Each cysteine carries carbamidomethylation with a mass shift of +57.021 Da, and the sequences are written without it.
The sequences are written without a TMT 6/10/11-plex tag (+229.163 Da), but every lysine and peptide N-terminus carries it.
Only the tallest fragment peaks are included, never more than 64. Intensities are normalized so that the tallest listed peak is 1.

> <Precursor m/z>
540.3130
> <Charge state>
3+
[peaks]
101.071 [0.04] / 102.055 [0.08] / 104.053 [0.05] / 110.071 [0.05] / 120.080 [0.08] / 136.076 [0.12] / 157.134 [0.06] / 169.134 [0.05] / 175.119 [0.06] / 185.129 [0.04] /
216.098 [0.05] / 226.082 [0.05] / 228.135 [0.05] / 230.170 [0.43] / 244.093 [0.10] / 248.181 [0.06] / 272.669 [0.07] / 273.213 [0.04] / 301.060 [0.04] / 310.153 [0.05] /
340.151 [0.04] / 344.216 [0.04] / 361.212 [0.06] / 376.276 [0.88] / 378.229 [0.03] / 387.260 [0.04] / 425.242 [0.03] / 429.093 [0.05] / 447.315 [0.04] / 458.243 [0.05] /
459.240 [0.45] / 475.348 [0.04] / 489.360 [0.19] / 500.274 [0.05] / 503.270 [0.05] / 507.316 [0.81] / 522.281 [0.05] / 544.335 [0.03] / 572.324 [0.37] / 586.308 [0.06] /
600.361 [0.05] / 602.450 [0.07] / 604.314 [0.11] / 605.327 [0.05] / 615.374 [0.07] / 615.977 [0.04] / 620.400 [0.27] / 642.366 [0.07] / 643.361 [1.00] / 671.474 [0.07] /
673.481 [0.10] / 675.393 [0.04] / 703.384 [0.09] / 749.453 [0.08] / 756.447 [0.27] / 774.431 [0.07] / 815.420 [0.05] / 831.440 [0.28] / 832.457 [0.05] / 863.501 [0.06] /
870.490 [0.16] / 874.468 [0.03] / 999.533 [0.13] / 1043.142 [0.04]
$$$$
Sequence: NDIAINELMK [0.99]
Modified residues: only the fixed ones
Formula: C65[13C]8H125N15[15N]2O21S
Monoisotopic mass: 1617.9166 Da
Error: +0.4 ppm
Explained intensity: 65%
Protein: Proteasome 26S subunit, non-ATPase 7 (Psmd7, D4AEH3)
Position in protein: 104-113
Residues whose order the peaks leave open: none
Matched peaks: 376.276 -> y1, 507.316 -> y2, 620.400 -> y3, 344.216 -> b1, 459.240 -> b2, 572.324 -> b3, 643.361 -> b4, 756.447 -> b5, 870.490 -> b6, 999.533 -> b7, 544.335 -> a3, 157.134 -> int. IA-CO, 185.129 -> int. IA, 216.098 -> int. NE-CO, 226.082 -> int. NE-H2O, 228.135 -> int. IN, 244.093 -> int. NE, 102.055 -> imm E, 104.053 -> imm M, 230.170 -> intact tag

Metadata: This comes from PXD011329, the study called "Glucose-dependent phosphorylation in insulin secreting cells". Sample source (organism): Rattus norvegicus. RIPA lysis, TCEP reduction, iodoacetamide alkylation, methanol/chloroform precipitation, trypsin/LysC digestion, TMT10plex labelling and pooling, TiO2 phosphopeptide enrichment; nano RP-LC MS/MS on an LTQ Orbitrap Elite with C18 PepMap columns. Sample conditions: strain: INS-1E; material: cell lysate; medium: Krebs-Ringer bicarbonate HEPES buffer; multiplexed conditions: high glucose 16.7 mM and low glucose 2.5 mM at 5, 30 and 60 min. For digestion, trypsin was used. What were the spectra measured on? LTQ Orbitrap Elite.